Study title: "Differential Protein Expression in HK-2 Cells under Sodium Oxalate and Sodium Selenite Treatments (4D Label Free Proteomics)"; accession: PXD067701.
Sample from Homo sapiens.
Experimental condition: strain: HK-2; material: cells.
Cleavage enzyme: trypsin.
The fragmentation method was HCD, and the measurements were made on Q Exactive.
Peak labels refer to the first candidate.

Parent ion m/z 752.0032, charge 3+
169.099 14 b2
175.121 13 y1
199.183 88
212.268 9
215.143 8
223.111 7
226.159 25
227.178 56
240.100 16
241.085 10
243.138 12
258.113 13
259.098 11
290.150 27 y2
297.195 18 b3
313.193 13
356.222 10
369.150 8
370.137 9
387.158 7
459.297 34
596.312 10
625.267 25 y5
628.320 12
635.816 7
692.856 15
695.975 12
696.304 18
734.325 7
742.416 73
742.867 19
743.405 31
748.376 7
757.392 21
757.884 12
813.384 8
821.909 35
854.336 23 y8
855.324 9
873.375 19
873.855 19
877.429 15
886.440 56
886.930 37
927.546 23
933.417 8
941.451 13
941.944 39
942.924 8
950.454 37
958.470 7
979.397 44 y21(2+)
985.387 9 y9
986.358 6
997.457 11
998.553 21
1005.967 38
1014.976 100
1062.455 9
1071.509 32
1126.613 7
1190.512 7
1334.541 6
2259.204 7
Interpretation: APKPDGPGGGPGGSHMGGN(deam)YGDDR
Probability correct: 0.85
Monoisotopic mass: 2252.9505 Da; Precursor mass error: +16.5 ppm; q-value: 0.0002; Protein: RNA-binding protein FUS (FUS, P35637); Measured neutral mass: 2252.988 Da; Order not fixed by the main ion series: A1-P2, P4-H15, G17-N19, Y20-D22